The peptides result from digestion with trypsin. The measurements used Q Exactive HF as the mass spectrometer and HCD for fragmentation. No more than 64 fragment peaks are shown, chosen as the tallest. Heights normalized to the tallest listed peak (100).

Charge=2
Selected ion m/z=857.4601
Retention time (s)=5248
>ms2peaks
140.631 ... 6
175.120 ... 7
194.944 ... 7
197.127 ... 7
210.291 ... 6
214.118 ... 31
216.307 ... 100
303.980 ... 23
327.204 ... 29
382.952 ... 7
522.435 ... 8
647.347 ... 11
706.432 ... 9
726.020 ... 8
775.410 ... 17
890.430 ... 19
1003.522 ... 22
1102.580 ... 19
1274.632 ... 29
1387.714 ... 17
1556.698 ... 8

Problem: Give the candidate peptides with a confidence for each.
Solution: {"VNILGDVIDQGSTNLR": "very strong"}

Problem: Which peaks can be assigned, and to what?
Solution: 214.118 b2, 327.204 b3, 1274.632 y12, 1003.522 y9, 1102.580 y10, 890.430 y8, 1387.714 y13, 775.410 y7, 647.347 y6, 175.120 y1

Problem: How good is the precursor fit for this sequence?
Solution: Error 0.0 ppm vs. calculated m/z 857.4601.

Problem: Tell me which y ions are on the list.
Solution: y1, y6, y7, y8, y9, y10, y12 and y13.

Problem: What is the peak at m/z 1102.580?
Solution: Peak m/z 1102.580 -> y10: the last 10 residues (VIDQGSTNLR), charge 1+.

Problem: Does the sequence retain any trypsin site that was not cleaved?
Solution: Count: 0.